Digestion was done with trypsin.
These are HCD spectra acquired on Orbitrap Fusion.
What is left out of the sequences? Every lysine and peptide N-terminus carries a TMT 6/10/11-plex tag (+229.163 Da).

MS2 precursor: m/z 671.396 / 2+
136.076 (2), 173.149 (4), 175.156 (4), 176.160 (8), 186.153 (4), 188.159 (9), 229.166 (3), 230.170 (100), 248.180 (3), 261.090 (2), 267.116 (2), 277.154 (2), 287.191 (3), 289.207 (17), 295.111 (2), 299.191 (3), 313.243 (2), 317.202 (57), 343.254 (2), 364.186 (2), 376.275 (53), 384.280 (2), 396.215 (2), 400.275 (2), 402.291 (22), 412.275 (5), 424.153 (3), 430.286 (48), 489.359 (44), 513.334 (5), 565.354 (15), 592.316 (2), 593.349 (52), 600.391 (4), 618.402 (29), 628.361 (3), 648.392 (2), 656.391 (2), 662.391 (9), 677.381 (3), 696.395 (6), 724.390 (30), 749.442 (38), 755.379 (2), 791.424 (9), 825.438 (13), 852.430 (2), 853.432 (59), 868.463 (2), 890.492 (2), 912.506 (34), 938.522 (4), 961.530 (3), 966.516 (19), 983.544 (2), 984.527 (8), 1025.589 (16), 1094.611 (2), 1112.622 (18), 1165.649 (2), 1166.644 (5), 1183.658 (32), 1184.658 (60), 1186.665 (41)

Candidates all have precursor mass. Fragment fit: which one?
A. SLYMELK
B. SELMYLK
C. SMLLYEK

A (SLYMELK). Ion matches (b and y): 12 for A, 6 for B and 4 for C.

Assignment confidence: 0.99
Annotated peaks: 136.076 [imm Y], 230.170 [whole tag], 261.090 [int(ME)], 267.116 [int(YM-CO)], 277.154 [int(LY)], 289.207 [a1], 295.111 [int(YM)], 317.202 [b1], 376.275 [y1], 402.291 [a2], 412.275 [b2-H2O], 424.153 [int(YME)], 430.286 [b2], 489.359 [y2], 565.354 [a3], 593.349 [b3], 600.391 [y3-H2O], 618.402 [y3], 662.391 [parent-H2O 2+], 696.395 [a4], 724.390 [b4], 749.442 [y4], 825.438 [a5], 853.432 [b5], 912.506 [y5], 938.522 [a6], 966.516 [b6], 1025.589 [y6]
Another precursor seems to contribute: LYGNNVAVNLVDHK (3+, m/z 672.05): 513.334 [y2], 628.361 [y3], 677.381 [b4], 791.424 [b5], 890.492 [b6], 961.530 [b7]